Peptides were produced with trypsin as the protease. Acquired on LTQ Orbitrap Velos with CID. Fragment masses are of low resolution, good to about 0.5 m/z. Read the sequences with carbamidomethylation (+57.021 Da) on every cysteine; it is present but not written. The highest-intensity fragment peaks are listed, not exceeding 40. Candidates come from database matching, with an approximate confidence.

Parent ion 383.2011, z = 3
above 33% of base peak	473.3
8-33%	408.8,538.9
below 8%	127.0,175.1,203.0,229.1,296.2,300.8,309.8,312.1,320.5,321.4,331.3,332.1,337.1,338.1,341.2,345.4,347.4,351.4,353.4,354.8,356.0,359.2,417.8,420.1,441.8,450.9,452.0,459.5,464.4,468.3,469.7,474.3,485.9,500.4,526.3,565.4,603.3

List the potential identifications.
AMEVVASERR
Chance of being right: 0.99

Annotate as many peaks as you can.
203.0: b2, 309.8: y5(2+), 359.2: y6(2+), 408.8: y7(2+), 464.4: y8-18(2+), 473.3: y8(2+), 538.9: y9(2+)

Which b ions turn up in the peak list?
b2.

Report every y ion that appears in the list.
y5, y6, y7, y8 and y9.